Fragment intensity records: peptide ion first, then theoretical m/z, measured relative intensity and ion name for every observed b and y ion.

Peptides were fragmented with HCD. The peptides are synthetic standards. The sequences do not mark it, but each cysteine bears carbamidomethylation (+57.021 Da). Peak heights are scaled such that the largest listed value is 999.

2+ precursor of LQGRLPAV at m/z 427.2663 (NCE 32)
(118.086 140) y_1
(189.123 10) y_2
(242.150 80) b_2
(284.682 20) b_5 2+
(286.176 140) y_3
(333.208 20) b_6 2+
(368.727 20) b_7 2+
(370.724 30) y_7 2+
(399.260 20) y_4
(455.272 140) b_4
(555.361 30) y_5
(568.357 90) b_5
(612.383 999) y_6
(736.446 120) b_7
(740.441 509) y_7

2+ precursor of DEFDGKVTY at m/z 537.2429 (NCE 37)
(182.081 629) y_1
(245.077 999) b_2
(392.145 40) b_3
(507.172 40) b_4
(510.292 70) y_4
(564.194 30) b_5
(567.314 250) y_5
(682.341 210) y_6
(692.289 30) b_6
(791.357 100) b_7
(829.409 90) y_7
(892.405 20) b_8

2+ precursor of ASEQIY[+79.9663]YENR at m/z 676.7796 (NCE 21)
(159.076 50) b_2
(175.119 40) y_1
(288.119 60) b_3
(289.162 110) y_2
(416.178 290) b_4
(418.204 90) y_3
(469.194 60) y_6 2+
(529.262 300) b_5
(533.224 350) y_7 2+
(581.268 270) y_4
(597.745 330) y_8 2+
(641.261 150) y_9 2+
(772.291 120) b_6
(824.297 999) y_5
(935.355 40) b_7
(937.382 529) y_6
(1064.397 40) b_8
(1065.440 100) y_7
(1178.440 20) b_9
(1194.483 20) y_8

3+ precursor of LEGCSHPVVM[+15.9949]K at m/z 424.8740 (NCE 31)
(147.113 330) y_1
(243.134 360) b_2
(294.148 509) y_2
(295.173 120) y_5 2+
(300.155 20) b_3
(363.702 110) y_6 2+
(393.217 310) y_3
(407.218 80) y_7 2+
(487.233 140) y_8 2+
(492.285 80) y_4
(515.744 799) y_9 2+
(580.265 290) y_10 2+
(589.338 999) y_5
(684.277 30) b_6
(726.397 120) y_6
(813.429 190) y_7

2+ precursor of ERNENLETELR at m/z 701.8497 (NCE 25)
(175.119 213) y_1
(286.151 85) b_2
(288.203 935) y_2
(518.293 276) y_4
(529.237 128) b_4
(637.328 999) y_10 2+
(647.336 85) y_5
(756.363 64) b_6
(760.420 64) y_6
(874.463 191) y_7
(885.406 234) b_7
(986.454 64) b_8
(1003.505 42) y_8
(1115.496 744) b_9
(1117.548 149) y_9
(1228.580 149) b_10

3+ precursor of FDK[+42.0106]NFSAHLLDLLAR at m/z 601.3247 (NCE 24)
(175.119 60) y_1
(246.156 30) y_2
(263.103 190) b_2
(359.240 30) y_3
(433.208 150) b_3
(472.324 120) y_4
(475.793 230) y_8 2+
(495.227 509) b_8 2+
(511.311 60) y_9 2+
(547.251 30) b_4
(551.769 380) b_9 2+
(554.827 220) y_10 2+
(587.351 280) y_5
(608.311 100) b_10 2+
(628.362 220) y_11 2+
(665.825 190) b_11 2+
(685.383 579) y_12 2+
(694.320 20) b_5
(700.435 470) y_6
(770.436 999) y_13 2+
(813.519 300) y_7
(827.949 749) y_14 2+
(852.389 60) b_7
(950.578 80) y_8

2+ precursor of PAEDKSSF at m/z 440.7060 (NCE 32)
(166.086 709) y_1
(169.097 779) b_2
(253.118 340) y_2
(298.140 170) b_3
(340.150 80) y_3
(358.167 110) b_7 2+
(413.167 420) b_4
(468.245 340) y_4
(541.262 160) b_5
(583.272 440) y_5
(628.294 80) b_6
(712.315 549) y_6
(715.326 60) b_7
(783.352 999) y_7

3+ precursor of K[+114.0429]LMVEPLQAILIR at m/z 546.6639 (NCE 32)
(175.119 100) y_1
(257.689 10) y_4 2+
(288.203 110) y_2
(293.673 10) b_4 2+
(356.229 50) b_2
(357.237 20) y_6 2+
(358.194 70) b_5 2+
(401.287 300) y_3
(406.720 140) b_6 2+
(462.305 100) y_8 2+
(463.262 20) b_7 2+
(487.270 120) b_3
(514.371 380) y_4
(562.810 30) b_9 2+
(585.408 919) y_5
(586.338 150) b_4
(713.467 989) y_6
(715.381 999) b_5
(812.433 80) b_6
(826.551 110) y_7
(923.604 100) y_8
(925.518 210) b_7
(1124.613 40) b_9

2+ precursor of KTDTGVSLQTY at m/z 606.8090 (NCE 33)
(182.081 979) y_1
(230.150 50) b_2
(283.129 999) y_2
(345.177 200) b_3
(401.719 20) b_8 2+
(411.187 70) y_3
(446.225 90) b_4
(465.748 10) b_9 2+
(503.246 90) b_5
(516.272 70) b_10 2+
(602.314 460) b_6
(611.304 20) y_5
(689.346 470) b_7
(767.393 20) y_7
(802.430 410) b_8
(868.441 10) y_8
(930.489 390) b_9
(1031.537 70) b_10

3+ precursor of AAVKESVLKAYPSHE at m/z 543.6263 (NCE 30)
(143.081 264) b_2
(148.060 118) y_1
(235.106 59) y_4 2+
(242.150 118) b_3
(285.119 353) y_2
(372.151 88) y_3
(416.203 323) y_7 2+
(469.204 999) y_4
(472.745 88) y_8 2+
(499.306 323) b_10 2+
(565.796 59) y_10 2+
(580.837 118) b_11 2+
(586.320 176) b_6
(630.317 294) y_11 2+
(632.267 500) y_5
(672.880 206) b_13 2+
(685.388 353) b_7
(694.364 558) y_12 2+
(703.305 558) y_6
(743.899 323) y_13 2+
(779.417 59) y_14 2+
(798.472 353) b_8
(831.400 264) y_7

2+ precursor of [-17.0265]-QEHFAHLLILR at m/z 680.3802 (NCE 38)
(175.119 280) y_1
(241.082 10) b_2
(288.203 100) y_2
(367.156 30) b_6 2+
(378.141 999) b_3
(382.761 40) y_6 2+
(401.287 90) y_3
(418.279 10) y_7 2+
(423.698 40) b_7 2+
(480.240 20) b_8 2+
(491.813 10) y_8 2+
(514.371 200) y_4
(525.209 310) b_4
(560.343 40) y_9 2+
(596.246 200) b_5
(627.455 270) y_5
(733.305 140) b_6
(764.514 400) y_6
(835.551 480) y_7
(846.389 70) b_7
(959.473 50) b_8
(982.620 270) y_8
(1072.557 10) b_9

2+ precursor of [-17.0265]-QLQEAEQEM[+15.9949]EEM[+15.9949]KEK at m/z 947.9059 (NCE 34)
(147.113 70) y_1
(225.123 160) b_2
(276.155 80) y_2
(353.182 999) b_3
(404.250 110) y_3
(482.225 629) b_4
(551.286 110) y_4
(553.262 230) b_5
(607.257 10) y_9 2+
(671.779 20) y_10 2+
(680.328 70) y_5
(682.304 70) b_6
(707.297 40) y_11 2+
(771.819 20) y_12 2+
(809.371 60) y_6
(892.390 130) y_14 2+
(939.405 90) b_8
(956.406 70) y_7
(1085.449 100) y_8
(1213.508 60) y_9
(1342.550 50) y_10
(1413.587 40) y_11
(1542.630 20) y_12

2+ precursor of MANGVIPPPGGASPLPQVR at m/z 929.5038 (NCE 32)
(175.119 20) y_1
(317.128 20) b_3
(374.149 40) b_4
(473.218 80) b_5
(499.299 40) y_4
(539.804 60) y_11 2+
(588.330 370) y_12 2+
(636.857 430) y_13 2+
(693.399 20) y_14 2+
(709.436 30) y_6
(796.468 20) y_7
(981.548 30) y_10
(1078.600 140) y_11
(1175.653 130) y_12
(1272.706 999) y_13
(1385.790 80) y_14